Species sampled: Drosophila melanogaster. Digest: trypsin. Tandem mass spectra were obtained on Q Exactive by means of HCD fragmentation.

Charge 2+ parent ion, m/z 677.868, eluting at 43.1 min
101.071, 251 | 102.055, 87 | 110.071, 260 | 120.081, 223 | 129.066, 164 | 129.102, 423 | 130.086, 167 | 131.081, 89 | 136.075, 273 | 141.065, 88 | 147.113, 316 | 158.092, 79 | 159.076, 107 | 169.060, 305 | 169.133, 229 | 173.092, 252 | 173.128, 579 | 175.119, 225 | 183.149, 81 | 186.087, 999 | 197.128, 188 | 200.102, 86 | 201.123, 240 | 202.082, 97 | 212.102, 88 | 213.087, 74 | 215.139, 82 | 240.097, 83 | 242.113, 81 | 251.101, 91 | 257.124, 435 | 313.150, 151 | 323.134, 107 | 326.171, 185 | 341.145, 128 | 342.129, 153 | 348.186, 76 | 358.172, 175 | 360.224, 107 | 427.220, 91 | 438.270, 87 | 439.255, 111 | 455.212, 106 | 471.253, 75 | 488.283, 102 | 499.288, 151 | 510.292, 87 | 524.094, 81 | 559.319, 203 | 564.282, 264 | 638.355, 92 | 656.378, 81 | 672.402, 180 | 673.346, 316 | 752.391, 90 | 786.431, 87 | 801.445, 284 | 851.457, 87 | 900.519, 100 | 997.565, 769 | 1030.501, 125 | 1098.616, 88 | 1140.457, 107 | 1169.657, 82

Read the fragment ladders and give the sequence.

The precursor is at m/z 677.868, its charge is 2+, and its neutral mass is 1353.721 Da.

y-ion series, C-terminus onward, starting at 19.018 (water plus a proton):
y1 147.113: +128.095 = K
y3 360.224: +213.111 = a gap that may be G + R, or N + V (this step gives no order)
y4 488.283: +128.059 = Q
y5 559.319: +71.036 = A
y6 672.402: +113.083 = L/I
y7 801.445: +129.043 = E
y8 900.519: +99.074 = V
y9 997.565: +97.046 = P
y10 1098.616: +101.051 = T
y11 1169.657: +71.041 = A
The last y ion falls 185.07 short of MH+, which corresponds to a gap that may be A + N, or G + Q (this step gives no order)

Start at 1.007 (a proton) and follow the b series from the N-terminus:
b2 186.087: +185.080 = a gap that may be A + N, or G + Q (this step gives no order)
b3 257.124: +71.037 = A
b4 358.172: +101.048 = T

From these steps alone: <gap 185.080>ATPVELAQ<gap 213.111>K. I and L are not distinguished.

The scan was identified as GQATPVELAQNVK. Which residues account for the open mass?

185.080: GQ, 185.080 by calculation
213.111: NV, 213.111 by calculation
Its calculated mass is 1353.725 Da, and the precursor gives 1353.721.

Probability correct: 99%
Identified fragments:
186.087 → b2
997.565 → y9
257.124 → b3
129.102 → y1-H2O
147.113 → y1
169.060 → b2-NH3
801.445 → y7
173.092 → int AT
101.071 → Q immonium
169.133 → int PV-CO
559.319 → y5
197.128 → int PV
326.171 → int PVE
672.402 → y6
358.172 → b4
130.086 → y1-NH3
499.288 → y9++
341.145 → b4-NH3
439.255 → int PVEL
360.224 → y3
488.283 → y4
900.519 → y8
638.355 → int PVELAQ
427.220 → int TPVE
1098.616 → y10
510.292 → int PVELA
102.055 → E immonium
200.102 → int QA
240.097 → b3-NH3
1169.657 → y11
158.092 → a2
471.253 → y4-NH3